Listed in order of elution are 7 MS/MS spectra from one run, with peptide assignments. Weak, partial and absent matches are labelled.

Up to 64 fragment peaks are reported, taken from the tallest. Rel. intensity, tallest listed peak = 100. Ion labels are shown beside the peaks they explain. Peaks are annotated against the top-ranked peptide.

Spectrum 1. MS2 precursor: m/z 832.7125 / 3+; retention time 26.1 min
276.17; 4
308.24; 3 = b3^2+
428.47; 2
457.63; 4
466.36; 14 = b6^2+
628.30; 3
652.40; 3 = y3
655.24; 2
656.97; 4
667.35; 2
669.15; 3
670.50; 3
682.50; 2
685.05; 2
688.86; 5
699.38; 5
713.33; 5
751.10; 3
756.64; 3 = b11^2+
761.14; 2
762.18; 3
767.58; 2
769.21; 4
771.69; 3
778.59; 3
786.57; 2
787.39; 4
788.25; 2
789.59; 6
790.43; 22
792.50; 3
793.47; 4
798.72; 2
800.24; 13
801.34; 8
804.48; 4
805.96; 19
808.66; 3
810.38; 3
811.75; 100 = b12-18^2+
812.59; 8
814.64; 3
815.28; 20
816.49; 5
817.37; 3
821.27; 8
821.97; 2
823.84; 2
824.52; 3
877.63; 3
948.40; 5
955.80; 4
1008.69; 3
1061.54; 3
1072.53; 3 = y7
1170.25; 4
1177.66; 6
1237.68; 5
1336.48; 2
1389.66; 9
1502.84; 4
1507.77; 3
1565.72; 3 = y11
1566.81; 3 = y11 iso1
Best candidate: [TMT6plex]-RNDNSDYC[Carbamidomethyl]GISEGM[Oxidation]EM[Oxidation]K[TMT6plex]
Confidence: very weak
Measured neutral mass: 2495.116 Da

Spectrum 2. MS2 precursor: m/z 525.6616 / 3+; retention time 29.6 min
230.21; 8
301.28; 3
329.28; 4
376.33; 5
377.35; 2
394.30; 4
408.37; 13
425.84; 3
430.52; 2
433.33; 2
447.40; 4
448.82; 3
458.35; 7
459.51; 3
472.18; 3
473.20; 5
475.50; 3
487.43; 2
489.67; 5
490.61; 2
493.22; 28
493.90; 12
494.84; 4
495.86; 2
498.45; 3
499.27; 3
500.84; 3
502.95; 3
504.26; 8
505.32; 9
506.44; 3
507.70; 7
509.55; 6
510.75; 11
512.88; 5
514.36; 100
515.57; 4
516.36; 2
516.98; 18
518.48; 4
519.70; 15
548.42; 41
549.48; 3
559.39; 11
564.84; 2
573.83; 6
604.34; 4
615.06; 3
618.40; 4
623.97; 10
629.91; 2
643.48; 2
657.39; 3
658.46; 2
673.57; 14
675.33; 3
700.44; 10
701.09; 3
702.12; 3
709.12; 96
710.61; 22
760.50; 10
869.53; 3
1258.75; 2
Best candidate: unassigned
Measured neutral mass: 1573.963 Da

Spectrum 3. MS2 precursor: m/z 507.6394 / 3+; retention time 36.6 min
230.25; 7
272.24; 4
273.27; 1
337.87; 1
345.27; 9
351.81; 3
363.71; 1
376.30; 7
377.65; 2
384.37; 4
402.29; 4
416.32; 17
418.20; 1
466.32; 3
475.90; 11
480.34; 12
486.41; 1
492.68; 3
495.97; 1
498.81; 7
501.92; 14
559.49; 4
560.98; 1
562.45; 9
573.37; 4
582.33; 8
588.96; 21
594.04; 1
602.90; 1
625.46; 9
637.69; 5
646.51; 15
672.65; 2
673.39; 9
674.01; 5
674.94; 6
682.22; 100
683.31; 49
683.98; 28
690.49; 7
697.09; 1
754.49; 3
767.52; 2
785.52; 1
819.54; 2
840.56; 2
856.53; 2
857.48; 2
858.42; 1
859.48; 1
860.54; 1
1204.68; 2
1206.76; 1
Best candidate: no peptide assigned
Measured neutral mass: 1519.896 Da

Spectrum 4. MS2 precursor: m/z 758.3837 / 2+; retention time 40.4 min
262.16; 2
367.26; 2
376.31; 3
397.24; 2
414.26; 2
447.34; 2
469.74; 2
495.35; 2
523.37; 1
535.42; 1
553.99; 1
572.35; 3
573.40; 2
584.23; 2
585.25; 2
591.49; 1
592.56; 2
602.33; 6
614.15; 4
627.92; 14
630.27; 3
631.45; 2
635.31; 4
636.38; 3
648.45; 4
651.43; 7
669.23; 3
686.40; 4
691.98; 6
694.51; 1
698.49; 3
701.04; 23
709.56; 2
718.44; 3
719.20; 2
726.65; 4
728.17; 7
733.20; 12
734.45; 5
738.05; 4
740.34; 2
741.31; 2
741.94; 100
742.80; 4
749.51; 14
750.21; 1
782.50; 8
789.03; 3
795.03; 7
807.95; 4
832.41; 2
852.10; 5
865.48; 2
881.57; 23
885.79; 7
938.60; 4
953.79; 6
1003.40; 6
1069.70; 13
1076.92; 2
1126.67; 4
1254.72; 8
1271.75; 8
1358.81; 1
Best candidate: no confident match
Measured neutral mass: 1514.753 Da

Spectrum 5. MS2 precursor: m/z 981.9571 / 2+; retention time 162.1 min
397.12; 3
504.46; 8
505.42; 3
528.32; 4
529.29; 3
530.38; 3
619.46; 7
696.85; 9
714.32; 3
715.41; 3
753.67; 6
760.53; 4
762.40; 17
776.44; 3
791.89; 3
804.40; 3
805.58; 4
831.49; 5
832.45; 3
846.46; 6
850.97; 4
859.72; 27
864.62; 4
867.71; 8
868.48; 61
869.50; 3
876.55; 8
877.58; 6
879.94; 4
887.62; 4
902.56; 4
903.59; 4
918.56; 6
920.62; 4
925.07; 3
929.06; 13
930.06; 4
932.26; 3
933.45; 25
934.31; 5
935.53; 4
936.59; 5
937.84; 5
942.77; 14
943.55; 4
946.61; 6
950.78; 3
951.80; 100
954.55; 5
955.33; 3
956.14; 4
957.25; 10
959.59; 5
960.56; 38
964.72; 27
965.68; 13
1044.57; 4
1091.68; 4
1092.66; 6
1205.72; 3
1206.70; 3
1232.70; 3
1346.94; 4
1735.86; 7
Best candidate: unknown
Measured neutral mass: 1961.900 Da

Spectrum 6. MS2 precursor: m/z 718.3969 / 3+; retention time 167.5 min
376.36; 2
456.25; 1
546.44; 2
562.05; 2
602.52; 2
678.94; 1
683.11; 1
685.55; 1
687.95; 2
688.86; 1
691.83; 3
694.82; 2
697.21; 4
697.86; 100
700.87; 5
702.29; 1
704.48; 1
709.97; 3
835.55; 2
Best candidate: no reliable match
Measured neutral mass: 2152.169 Da

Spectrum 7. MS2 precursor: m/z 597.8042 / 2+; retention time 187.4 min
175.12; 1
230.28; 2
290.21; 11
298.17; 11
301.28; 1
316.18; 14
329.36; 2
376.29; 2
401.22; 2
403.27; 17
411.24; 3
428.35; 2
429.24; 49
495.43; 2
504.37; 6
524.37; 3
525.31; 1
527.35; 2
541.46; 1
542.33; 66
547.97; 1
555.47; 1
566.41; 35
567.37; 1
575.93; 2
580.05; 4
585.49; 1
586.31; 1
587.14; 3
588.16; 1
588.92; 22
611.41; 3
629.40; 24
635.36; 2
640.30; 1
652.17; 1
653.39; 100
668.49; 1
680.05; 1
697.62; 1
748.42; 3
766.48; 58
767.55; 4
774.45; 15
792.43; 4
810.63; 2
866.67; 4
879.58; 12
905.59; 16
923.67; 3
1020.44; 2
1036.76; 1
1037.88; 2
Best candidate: no confident match
Measured neutral mass: 1193.594 Da

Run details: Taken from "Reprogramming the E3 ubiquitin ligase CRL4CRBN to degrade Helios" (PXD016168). Species: Homo sapiens. The sample: run type: fraction series; strain: Jurkat; material: cells; health: T-cell acute lymphoblastic leukemia cell line; time: 4 hours; tmt channels: vehicle (DMSO) x3, ALV1 1 µM, ALV2 1 µM; fraction: 12. Proteins were digested with trypsin. Acquired on Orbitrap Fusion Lumos with CID. Fragments were measured at unit resolution, so match them within 0.5 m/z.